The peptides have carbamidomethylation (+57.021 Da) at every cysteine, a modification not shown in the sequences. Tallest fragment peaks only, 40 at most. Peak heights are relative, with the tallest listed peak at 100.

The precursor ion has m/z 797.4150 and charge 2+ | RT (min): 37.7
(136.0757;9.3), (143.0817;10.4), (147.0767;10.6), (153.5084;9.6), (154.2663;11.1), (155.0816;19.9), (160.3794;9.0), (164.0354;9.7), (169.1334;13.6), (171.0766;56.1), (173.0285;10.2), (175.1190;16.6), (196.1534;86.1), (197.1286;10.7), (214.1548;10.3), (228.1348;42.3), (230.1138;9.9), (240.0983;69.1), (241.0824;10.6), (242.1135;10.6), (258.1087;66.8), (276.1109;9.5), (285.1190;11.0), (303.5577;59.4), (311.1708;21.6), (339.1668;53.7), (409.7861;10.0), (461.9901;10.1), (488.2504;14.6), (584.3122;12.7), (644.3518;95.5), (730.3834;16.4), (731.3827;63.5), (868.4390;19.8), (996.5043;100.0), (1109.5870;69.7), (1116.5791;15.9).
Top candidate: EQVQIGAHSPPQFR (confidence 99%)
Modifications: none
Chemical formula: C70H108N22O21
Theoretical neutral mass: 1592.8059 Da
Error: +6.0 ppm
Share of listed intensity explained: 57%
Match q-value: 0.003
Protein: Phosphate regulating endopeptidase X-linked (PHEX, F6ZQA0)
Species: Equus caballus
Observed mass: 1592.815 Da
Explained peaks:
175.1190: y1
228.1348: internal-QV
230.1138: a2
240.0983: b2-H2O
241.0824: b2-NH3
258.1087: b2
339.1668: b3-H2O
644.3518: y5
731.3827: y6
868.4390: y7
996.5043: y9
1109.5870: y10

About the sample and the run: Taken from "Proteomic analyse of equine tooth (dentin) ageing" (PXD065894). Sample: Equus caballus. Recorded for this sample: material: dentin. Enzyme: trypsin. The experiment used Q Exactive HF as its mass spectrometer.